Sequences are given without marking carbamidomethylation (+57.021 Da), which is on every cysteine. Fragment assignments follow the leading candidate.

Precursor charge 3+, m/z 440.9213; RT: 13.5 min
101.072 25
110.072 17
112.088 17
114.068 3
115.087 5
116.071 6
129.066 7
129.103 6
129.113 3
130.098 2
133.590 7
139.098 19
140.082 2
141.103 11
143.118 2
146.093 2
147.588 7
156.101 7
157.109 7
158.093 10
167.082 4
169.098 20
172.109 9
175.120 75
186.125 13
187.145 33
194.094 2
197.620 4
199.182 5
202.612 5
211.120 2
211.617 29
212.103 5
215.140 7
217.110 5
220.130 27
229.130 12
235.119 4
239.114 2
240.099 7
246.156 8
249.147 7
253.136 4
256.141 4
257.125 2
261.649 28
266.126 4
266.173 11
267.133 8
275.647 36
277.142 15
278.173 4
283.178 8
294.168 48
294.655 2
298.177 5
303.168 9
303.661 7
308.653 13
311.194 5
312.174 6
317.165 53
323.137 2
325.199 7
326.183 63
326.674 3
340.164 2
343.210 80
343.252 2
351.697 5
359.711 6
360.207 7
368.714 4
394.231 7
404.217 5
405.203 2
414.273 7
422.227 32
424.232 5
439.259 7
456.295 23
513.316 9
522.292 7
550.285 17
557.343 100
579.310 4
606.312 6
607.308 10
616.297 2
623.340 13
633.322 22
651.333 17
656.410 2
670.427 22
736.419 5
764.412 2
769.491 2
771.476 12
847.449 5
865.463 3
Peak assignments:
y5+	557.34
y3+	343.21
y1+	175.12
y3-NH3+	326.18
b5-H2O++	317.17
b2+	294.17
b4++	275.65
TI-CO internal	187.15
b3+	422.23
b3++	211.62
Imm-Q	101.07
y4+	456.30
b5-H2O+	633.32
y6+	670.43
PA internal	169.10
Imm-R-NH3	112.09
b5+	651.33
b4+	550.29
Imm-H	110.07
b2-NH3+	277.14
a5+	623.34
y2-NH3+	229.13
y7+	771.48
PA-CO internal	141.10
a2+	266.17
y1-NH3+	158.09
y3++	172.11
b4-NH3++	267.13
y2+	246.16
TI internal	215.14
a4+	522.29
b2++	147.59
y3-H2O+	325.20
y1-H2O+	157.11
a3+	394.23
b7-H2O+	847.45
b3-H2O++	202.61
b7-H2O++	424.23
b3-H2O+	404.22
a6+	736.42
HQ internal	266.13
a1+	129.11
b7+	865.46
b6+	764.41
b3-NH3+	405.20
QQ internal	257.13
Sequences that fit:
#1 RHQQTITIPAR (almost certain)
Formula: C56H97N21O16
Monoisotopic mass: 1319.7422 Da
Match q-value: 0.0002
Protein match: Complement C3 (C3, Q2UVX4)
Residues: 880-890
Residues whose order the peaks leave open: R1-H2

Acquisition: Organism(s): Homo sapiens. The protease used was trypsin. The instrument was Q Exactive, and the fragmentation method was HCD.